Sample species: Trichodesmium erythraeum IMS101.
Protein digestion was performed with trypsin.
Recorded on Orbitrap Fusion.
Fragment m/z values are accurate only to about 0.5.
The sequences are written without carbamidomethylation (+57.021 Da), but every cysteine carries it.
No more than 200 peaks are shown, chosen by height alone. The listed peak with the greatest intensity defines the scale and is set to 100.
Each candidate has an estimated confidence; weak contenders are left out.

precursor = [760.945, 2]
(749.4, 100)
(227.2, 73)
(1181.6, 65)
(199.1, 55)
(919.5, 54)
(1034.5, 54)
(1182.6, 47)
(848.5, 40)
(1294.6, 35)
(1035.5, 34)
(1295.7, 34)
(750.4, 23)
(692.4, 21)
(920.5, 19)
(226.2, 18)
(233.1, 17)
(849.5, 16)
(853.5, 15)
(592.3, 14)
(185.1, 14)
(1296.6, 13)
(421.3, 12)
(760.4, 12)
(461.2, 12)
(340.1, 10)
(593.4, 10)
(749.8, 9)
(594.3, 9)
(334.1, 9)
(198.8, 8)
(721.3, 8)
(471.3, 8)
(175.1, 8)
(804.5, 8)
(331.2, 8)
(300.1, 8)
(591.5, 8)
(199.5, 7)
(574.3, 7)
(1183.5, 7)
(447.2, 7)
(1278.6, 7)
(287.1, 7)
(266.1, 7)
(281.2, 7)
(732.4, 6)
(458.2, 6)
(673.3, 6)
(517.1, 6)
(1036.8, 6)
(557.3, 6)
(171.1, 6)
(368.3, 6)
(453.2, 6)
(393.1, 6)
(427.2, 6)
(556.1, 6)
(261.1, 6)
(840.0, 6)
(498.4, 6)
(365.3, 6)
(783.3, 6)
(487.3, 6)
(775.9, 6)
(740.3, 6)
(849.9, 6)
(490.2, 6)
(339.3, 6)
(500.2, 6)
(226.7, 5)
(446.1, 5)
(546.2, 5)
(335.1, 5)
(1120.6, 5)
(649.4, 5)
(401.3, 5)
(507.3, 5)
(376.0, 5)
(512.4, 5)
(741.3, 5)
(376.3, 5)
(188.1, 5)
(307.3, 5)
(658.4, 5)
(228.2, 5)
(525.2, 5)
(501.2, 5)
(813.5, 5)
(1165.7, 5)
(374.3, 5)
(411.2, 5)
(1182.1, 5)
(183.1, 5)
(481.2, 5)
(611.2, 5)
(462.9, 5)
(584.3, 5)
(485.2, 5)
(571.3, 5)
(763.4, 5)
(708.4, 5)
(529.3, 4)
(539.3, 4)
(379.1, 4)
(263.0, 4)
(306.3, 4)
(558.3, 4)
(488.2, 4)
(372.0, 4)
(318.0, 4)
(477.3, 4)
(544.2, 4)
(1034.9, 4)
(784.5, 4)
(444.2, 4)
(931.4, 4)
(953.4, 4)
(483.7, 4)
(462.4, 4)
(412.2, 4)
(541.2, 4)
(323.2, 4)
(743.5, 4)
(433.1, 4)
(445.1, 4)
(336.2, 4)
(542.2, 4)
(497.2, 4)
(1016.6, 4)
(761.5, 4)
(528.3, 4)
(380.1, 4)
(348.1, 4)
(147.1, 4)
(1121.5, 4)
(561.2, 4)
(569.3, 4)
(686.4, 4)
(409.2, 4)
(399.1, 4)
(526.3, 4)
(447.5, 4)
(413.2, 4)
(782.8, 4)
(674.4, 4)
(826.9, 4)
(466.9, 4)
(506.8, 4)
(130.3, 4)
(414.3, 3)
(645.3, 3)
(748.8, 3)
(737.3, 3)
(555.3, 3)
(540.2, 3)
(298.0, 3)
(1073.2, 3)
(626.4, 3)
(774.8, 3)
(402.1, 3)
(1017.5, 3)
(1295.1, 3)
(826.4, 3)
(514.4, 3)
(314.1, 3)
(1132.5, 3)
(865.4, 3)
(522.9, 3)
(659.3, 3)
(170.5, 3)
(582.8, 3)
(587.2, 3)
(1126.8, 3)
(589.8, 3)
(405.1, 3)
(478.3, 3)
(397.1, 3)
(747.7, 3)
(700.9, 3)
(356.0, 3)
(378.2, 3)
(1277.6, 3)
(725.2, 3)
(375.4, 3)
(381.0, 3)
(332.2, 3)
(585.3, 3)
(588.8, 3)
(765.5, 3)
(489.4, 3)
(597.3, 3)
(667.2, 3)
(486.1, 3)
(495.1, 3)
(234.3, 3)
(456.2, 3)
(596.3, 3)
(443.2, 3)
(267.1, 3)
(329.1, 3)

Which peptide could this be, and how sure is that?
{"IILFDAVGTLFGVR": 0.99}

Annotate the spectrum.
- y(7), 749.4
- b(2), 227.2
- y(11), 1181.6
- a(2), 199.1
- y(9), 919.5
- y(10), 1034.5
- y(8), 848.5
- y(12), 1294.6
- y(6), 692.4
- y(9) M+1, 920.5
- y(8) M+1, 849.5
- y(4)-NH3, 461.2
- b(3), 340.1
- y(1), 175.1
- y(3), 331.2
- b(6), 673.3
- b(4), 487.3
- b(5)-H2O, 584.3
- y(4)-NH3 M+1, 462.4

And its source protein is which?
REG-2-like, HAD superfamily (Subfamily IA) hydrolase (Tery_3660, Q10YF2), residues 4 to 17.

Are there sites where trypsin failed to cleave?
No site was missed.